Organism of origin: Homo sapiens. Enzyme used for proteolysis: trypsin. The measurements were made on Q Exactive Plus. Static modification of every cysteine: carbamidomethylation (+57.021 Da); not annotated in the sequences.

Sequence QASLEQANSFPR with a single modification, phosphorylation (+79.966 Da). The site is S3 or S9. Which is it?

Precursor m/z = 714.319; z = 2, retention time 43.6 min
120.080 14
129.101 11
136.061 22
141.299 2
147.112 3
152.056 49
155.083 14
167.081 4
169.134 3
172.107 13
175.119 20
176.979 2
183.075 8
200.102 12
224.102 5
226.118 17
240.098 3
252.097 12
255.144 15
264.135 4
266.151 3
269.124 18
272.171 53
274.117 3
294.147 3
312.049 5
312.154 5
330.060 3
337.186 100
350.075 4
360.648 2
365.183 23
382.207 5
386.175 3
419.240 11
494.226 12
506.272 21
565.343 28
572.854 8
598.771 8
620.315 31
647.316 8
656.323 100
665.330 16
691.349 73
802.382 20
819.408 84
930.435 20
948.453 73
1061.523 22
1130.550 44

Fits S3, not S9: y6 at 691.349, y7 at 819.408 and y8 at 948.453. The modification is located at S3, i.e. QAS[Phospho]LEQANSFPR.

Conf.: 0.99
Fragment assignments: imm F = 120.08; a2 = 172.11; y1 = 175.12; b2-NH3 = 183.08; b2 = 200.10; y2-NH3 = 255.14; b3-H3PO4 = 269.12; y2 = 272.17; b3-NH3 = 350.08; b4-H3PO4 = 382.21; y3 = 419.24; y4 = 506.27; y5 = 620.32; precursor-H3PO4²⁺ = 665.33; y6 = 691.35; y7-NH3 = 802.38; y7 = 819.41; y8-H2O = 930.44; y8 = 948.45; y9 = 1061.52; y10-H3PO4 = 1130.55